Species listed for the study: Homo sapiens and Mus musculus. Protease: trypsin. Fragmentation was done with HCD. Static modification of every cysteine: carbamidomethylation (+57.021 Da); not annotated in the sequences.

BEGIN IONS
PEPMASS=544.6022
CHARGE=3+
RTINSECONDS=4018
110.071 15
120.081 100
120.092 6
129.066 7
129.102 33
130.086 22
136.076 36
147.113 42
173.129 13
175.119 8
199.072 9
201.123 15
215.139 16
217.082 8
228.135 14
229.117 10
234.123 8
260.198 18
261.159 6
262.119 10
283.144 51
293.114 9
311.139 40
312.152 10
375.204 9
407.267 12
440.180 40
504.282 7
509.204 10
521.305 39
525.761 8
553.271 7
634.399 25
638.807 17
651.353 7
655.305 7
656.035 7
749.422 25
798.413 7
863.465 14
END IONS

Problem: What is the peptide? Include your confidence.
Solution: FYELSENDLNFIK, 99%

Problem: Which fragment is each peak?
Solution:
120.081,imm. F
283.144,a2
147.113,y1
440.180,b3
311.139,b2
521.305,y4
136.076,imm. Y
129.102,y1-H2O
634.399,y5
749.422,y6
130.086,y1-NH3
260.198,y2
201.123,int(LS)
863.465,y7
228.135,int(LN)
173.129,int(LS-CO)
407.267,y3
262.119,int(NF)
229.117,int(DL)
293.114,int(YE)
375.204,int(LNF)
199.072,int(SE-H2O)
217.082,int(SE)
234.123,int(NF-CO)
553.271,b4
504.282,y4-NH3
261.159,y4 2+

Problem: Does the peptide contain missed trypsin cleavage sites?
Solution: None.

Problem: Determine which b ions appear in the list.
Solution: b2, b3 and b4.

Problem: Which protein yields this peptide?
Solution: Elongation factor 2 (EEF2, P13639, Homo sapiens), residues 78 to 90; number of other genes with the same peptide: 1.

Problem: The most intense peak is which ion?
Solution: mz=120.081; ion=imm. F; description=the immonium ion of phenylalanine